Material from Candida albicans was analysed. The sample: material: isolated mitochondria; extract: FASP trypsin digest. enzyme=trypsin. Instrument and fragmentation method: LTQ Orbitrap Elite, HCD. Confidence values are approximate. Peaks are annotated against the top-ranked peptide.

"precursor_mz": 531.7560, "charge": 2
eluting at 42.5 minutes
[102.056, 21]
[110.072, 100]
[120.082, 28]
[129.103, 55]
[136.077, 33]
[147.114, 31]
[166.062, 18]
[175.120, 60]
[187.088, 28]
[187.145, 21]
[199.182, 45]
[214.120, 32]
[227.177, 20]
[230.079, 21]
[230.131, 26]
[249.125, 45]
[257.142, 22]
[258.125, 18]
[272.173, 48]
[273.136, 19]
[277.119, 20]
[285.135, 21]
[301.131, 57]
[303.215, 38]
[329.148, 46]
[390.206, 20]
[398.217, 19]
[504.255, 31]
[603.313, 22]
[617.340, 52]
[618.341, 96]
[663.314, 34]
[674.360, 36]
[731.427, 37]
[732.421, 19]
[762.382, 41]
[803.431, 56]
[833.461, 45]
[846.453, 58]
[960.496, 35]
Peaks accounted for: 102.06: imm E | 110.07: imm H | 120.08: imm F | 136.08: imm Y | 175.12: y1 | 272.17: y2 | 273.14: a2 | 301.13: b2 | 663.31: y5 | 762.38: y6
Call: YHVFDEPR, probability 99%
Elemental formula: C49H67N13O14; Calculated mass: 1061.4930 Da; Precursor error: +4.1 ppm; Intensity explained: 30%; Protein: Cwh43p (CWH43, A0A1D8PRY4); Protein positions: 974-981; Species: Candida albicans; Order taken from the database: Y1-H2, F4-E6